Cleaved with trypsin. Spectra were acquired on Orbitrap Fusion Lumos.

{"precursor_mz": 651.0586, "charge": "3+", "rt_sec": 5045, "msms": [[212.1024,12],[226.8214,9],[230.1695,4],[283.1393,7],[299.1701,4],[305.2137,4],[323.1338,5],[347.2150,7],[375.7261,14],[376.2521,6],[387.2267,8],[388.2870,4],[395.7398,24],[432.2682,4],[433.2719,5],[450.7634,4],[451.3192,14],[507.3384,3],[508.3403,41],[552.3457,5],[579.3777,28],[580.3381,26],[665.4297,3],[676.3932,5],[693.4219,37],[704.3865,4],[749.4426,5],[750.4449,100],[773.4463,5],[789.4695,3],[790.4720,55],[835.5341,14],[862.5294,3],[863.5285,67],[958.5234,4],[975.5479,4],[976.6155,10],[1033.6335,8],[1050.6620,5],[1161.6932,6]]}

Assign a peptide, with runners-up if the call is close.
(+304.21)-AGFLGLIGQPNAGK(+304.21) (confident)

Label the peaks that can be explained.
451.32,y1
508.34,y2
579.38,y3
347.22,y4++
790.47,y5
395.74,y5++
975.55,y7
376.25,b1
433.27,b2
580.34,b3
693.42,b4
750.44,b5
863.53,b6
976.62,b7
1033.63,b8
1161.69,b9
676.39,y4-NH3
773.45,y5-NH3
387.23,y5-NH3++
958.52,y7-NH3
552.35,a3
665.43,a4
835.53,a6
212.10,internal PN
283.14,internal GQP
299.17,internal IGQ
305.21,intact tag

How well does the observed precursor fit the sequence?
Compared with the calculated m/z (651.0589), the error amounts to -0.4 ppm.

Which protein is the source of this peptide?
GTPase Era (era, Q6MLR4), residues 5 to 18.

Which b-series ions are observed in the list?
b1, b2, b3, b4, b5, b6, b7, b8 and b9.

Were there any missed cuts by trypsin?
It has none.